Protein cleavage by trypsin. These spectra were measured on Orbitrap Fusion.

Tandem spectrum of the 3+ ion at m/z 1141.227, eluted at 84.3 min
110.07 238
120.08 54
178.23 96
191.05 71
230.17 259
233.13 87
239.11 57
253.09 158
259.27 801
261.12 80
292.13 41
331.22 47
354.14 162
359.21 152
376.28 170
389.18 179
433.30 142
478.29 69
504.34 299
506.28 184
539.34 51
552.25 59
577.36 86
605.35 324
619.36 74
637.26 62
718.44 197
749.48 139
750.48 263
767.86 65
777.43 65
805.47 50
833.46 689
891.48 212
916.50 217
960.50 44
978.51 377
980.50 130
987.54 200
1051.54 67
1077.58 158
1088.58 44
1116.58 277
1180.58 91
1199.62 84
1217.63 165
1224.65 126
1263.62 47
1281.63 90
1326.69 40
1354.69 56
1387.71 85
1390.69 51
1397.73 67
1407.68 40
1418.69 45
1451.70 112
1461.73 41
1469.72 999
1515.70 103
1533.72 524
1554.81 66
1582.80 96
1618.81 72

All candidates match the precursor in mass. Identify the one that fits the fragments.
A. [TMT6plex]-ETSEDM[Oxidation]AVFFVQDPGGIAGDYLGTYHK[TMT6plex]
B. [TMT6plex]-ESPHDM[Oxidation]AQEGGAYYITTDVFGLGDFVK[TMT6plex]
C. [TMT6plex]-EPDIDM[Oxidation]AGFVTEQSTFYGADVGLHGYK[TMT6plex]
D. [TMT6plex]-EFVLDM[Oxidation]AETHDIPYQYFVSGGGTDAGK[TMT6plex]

Answer: D
Totals of matched b and y ions: 3 for A, 2 for B, 4 for C and 21 for D.

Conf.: almost certain
Identified fragments: 376.28 = y(1), 433.30 = y(2), 504.34 = y(3), 619.36 = y(4), 777.43 = y(6), 891.48 = y(8), 978.51 = y(9), 1077.58 = y(10), 1224.65 = y(11), 1387.71 = y(12), 359.21 = b(1), 506.28 = b(2), 605.35 = b(3), 718.44 = b(4), 833.46 = b(5), 980.50 = b(6), 1051.54 = b(7), 1180.58 = b(8), 1281.63 = b(9), 1418.69 = b(10), 1533.72 = b(11), 960.50 = y(9)-H2O, 916.50 = b(6)-CH4SO, 987.54 = b(7)-CH4SO, 1116.58 = b(8)-CH4SO, 1217.63 = b(9)-CH4SO, 1263.62 = b(9)-H2O, 1354.69 = b(10)-CH4SO, 1469.72 = b(11)-CH4SO, 1515.70 = b(11)-H2O, 1582.80 = b(12)-CH4SO, 331.22 = a(1), 478.29 = a(2), 577.36 = a(3), 805.47 = a(5), 1390.69 = a(10), 233.13 = internal PY-CO, 239.11 = internal TH, 253.09 = internal HD, 261.12 = internal PY, 292.13 = internal YQ, 354.14 = internal THD, 389.18 = internal PYQ, 552.25 = internal PYQY, 110.07 = immonium H, 120.08 = immonium F, 230.17 = tag ion